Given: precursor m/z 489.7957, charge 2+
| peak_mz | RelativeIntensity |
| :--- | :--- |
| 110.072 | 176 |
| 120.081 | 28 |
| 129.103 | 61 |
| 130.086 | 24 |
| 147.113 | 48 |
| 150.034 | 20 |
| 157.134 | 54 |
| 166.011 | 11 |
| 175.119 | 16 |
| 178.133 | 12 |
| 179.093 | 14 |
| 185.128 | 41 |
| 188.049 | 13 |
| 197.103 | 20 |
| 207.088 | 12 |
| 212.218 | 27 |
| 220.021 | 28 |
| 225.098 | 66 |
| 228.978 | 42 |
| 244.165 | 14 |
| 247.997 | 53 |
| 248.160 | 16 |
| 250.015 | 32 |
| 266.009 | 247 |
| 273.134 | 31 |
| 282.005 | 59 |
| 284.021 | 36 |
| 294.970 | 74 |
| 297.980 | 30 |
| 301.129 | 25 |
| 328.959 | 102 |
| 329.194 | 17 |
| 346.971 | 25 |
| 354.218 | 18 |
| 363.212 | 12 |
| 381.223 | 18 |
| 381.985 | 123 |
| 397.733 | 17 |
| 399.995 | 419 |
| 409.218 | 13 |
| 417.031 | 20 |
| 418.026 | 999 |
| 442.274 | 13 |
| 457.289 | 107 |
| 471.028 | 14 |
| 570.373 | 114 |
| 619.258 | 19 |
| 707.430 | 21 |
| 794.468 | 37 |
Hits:
- LASHLGRPK: 99%
Mods: none
Calculated monoisotopic mass: 977.5770 Da
Protein's organism: Bacillus subtilis
Order not shown by the fragments: L1-A2, G6-R7
Fragment assignments:
110.072,imm H
570.373,y5
457.289,y4
129.103,y1-H2O
157.134,a2
147.113,y1
185.128,b2
794.468,y7
130.086,y1-NH3
707.430,y6
381.223,a4
354.218,y6 2+
397.733,y7 2+
244.165,y2
409.218,b4

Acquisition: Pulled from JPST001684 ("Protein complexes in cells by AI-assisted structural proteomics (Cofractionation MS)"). The sample originates from Bacillus subtilis subsp. subtilis str. 168. Cleavage enzyme: trypsin. Acquisition was done on Q Exactive.